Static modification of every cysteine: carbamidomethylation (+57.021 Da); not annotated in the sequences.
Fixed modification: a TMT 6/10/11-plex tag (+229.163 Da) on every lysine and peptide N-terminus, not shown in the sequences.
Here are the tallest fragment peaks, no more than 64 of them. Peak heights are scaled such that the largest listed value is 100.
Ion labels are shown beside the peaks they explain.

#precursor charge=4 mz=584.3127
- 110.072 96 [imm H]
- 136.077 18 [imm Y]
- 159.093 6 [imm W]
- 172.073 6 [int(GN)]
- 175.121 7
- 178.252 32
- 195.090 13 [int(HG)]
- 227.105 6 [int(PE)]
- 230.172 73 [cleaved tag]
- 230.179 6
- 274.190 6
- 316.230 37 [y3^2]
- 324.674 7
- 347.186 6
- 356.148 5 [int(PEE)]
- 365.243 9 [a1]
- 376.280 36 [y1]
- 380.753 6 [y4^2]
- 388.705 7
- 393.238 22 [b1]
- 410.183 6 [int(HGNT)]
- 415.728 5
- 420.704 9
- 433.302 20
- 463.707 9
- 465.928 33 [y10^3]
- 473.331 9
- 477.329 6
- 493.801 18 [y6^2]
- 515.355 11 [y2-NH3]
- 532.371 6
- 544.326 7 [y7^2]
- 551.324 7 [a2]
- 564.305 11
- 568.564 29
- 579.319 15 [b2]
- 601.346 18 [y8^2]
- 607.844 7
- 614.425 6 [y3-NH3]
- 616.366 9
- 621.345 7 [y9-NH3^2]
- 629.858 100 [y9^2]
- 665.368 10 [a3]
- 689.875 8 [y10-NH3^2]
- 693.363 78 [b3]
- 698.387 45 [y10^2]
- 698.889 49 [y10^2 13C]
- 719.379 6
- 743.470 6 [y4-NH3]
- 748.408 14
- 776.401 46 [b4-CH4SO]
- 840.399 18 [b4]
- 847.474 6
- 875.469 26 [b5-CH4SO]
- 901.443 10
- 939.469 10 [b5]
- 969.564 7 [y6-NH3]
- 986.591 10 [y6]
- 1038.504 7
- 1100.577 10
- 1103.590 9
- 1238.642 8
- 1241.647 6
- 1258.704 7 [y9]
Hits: {"YWNM[+15.9949]VHGNTPEEVRK": "very high"}
Mods: oxidation on M4
Elemental formula: C98[13C]8H162N26[15N]2O29S
Calculated monoisotopic mass: 2333.1992 Da
Intensity explained: 77%
Backbone bonds with an ion: 12 of 14
Taxon: Desulfitobacterium hafniense
Precursor neutral mass: 2333.222 Da
Order not fixed by the main ion series: P10-E11, V13-R14

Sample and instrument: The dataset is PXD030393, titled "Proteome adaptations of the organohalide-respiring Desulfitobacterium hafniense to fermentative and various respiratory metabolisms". Organism of origin: Desulfitobacterium hafniense DCB-2. Experimental condition: strain: DCB-2; material: cells; extract: OFF-Gel peptide fraction; fraction: 09. Protease for the digest: trypsin. Mass spectrometer Orbitrap Fusion Lumos, fragmentation HCD.